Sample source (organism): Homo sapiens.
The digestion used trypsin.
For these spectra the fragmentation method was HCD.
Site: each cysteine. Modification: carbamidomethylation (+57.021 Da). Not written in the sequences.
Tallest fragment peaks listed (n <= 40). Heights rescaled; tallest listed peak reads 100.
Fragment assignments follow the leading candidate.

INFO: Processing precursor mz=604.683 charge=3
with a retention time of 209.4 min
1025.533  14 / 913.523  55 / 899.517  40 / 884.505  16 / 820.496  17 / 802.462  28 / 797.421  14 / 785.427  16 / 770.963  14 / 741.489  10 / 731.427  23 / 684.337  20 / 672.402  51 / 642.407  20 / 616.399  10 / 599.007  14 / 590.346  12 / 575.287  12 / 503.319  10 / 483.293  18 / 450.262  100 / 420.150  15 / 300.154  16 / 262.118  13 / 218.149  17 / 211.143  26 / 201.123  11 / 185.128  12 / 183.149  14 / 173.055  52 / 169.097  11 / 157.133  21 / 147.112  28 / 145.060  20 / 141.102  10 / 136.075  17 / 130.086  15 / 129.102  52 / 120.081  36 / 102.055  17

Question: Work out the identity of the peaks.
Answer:
y1: 147.112
y2: 218.149
y5: 503.319
y6: 616.399
y7: 731.427
y8: 802.462
y9: 899.517
y9^2+: 450.262
y14^2+: 770.963
y15^2+: 820.496
b1: 173.055
b4: 575.287
b6: 785.427
b7: 913.523
y1-18: 129.102
y1-17: 130.086
y2-17: 201.123
a1: 145.060
prec-17^3+: 599.007
int. PA-28: 141.102
int. AL-28: 157.133
int. PA: 169.097
int. PL-28: 183.149
int. AL: 185.128
int. PL: 211.143
int. ADL: 300.154
Imm-E: 102.055
Imm-F: 120.081

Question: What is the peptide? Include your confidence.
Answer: (carb)-EVFRPLKPADLTALAK (prob. 99%)

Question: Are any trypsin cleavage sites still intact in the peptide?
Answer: No site was missed.

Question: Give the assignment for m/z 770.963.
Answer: m/z 770.963 is labelled y14^2+, which refers to the last 14 residues (FRPLKPADLTALAK), charge 2+.

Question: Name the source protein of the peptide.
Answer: Mitogen-activated protein kinase kinase kinase kinase 4 (MAP4K4, O95819), residues 732 to 747.